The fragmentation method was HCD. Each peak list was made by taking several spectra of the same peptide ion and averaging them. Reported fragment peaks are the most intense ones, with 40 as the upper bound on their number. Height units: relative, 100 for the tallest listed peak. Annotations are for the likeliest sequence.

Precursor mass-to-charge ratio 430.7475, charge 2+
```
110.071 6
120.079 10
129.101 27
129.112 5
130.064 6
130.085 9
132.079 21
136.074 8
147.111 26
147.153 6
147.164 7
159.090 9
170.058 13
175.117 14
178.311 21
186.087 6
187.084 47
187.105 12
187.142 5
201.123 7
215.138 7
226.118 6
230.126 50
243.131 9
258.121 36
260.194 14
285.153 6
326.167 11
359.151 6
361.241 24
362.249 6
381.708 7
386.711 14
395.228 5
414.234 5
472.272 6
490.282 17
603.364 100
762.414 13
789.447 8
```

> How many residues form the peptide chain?
Its length is 7 residues.

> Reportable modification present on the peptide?
No, there is none to report.

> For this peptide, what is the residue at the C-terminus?
Lysine, written K.

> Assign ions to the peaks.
{"129.101": "y1-H2O", "130.085": "y1-NH3", "147.111": "y1", "159.090": "Imm-W", "187.142": "TL-CO internal", "215.138": "TL internal", "230.126": "a2", "243.131": "LE internal", "258.121": "b2", "260.194": "y2", "361.241": "y3", "362.249": "y3 13C", "386.711": "y6-NH3^2+", "395.228": "y6^2+", "472.272": "y4-H2O", "490.282": "y4", "603.364": "y5", "789.447": "y6"}

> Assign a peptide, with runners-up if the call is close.
AWLETLK (99%)

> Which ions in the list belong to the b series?
b2.

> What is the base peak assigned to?
For m/z 603.364, the assignment is y5: the last 5 residues (LETLK), charge 1+.

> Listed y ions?
y1, y2, y3, y4, y5 and y6.